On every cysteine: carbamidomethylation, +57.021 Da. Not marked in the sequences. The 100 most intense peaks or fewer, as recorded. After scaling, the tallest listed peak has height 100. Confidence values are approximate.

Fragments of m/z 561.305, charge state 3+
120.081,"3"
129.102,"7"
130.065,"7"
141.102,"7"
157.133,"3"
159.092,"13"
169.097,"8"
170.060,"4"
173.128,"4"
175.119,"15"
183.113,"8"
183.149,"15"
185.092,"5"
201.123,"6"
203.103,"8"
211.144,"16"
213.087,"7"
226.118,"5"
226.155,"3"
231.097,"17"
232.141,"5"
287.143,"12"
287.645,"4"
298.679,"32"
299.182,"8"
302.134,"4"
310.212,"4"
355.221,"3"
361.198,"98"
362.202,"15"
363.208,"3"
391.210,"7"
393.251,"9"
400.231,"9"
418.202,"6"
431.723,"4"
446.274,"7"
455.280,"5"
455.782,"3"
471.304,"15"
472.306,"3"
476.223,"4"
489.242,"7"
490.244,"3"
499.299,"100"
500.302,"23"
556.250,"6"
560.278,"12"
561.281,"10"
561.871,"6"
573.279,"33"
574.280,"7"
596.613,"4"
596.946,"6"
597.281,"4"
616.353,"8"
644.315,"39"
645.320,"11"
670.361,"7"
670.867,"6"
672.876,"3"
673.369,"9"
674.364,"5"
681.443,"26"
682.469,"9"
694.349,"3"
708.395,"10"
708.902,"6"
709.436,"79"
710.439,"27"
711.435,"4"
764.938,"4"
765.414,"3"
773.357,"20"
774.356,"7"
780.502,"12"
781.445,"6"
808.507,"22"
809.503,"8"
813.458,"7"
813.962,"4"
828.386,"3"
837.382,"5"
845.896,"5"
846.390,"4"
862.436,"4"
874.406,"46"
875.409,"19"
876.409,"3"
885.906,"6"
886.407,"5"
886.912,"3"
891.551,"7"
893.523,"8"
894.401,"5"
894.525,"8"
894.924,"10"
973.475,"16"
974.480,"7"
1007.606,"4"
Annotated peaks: 175.119 y1, 361.198 y2, 476.223 y3, 573.279 y4, 287.143 y4^2, 644.315 y5, 773.357 y6, 874.406 y7, 973.475 y8, 400.231 b4, 499.299 b5, 298.679 b6^2, 709.436 b7, 355.221 b7^2, 808.507 b8, 455.280 b9^2, 556.250 y4-NH3, 446.274 b9-H2O^2, 471.304 a5, 681.443 a7, 141.102 AP-CO internal, 169.097 AP internal, 173.128 VT-CO internal, 183.113 VT-H2O internal, 183.149 PL-CO internal, 185.092 PD-CO internal, 201.123 VT internal, 203.103 TE-CO internal, 211.144 PL internal, 213.087 PD internal, 231.097 TE internal, 302.134 TEA internal, 310.212 VPL internal, 159.092 W immonium, 287.645 y4^2+i, 299.182 b6^2+i, 362.202 y2+i, 363.208 y2+2i, 455.782 b9^2+i, 472.306 a5+i, 500.302 b5+i, 574.280 y4+i, 645.320 y5+i, 710.439 b7+i, 774.356 y6+i, 809.503 b8+i, 875.409 y7+i, 876.409 y7+2i, 974.480 y8+i
Proposed sequence: RATAVPLVTEAPDWR
Assignment confidence: firm, 99%
Also possible: -
Formula: C75H120N22O22 | Calculated mass: 1680.8948 Da | Cleavages seen: 11 of 14 | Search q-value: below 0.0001 | Species: Frankia alni | Stretches of unproven order: R1-A4

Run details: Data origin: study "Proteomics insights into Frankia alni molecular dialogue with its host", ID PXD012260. The sample was sourced from Frankia alni ACN14a. Recorded for this sample: strain: ACN14a. Digestion of the proteins employed trypsin. Which instrument? Q Exactive.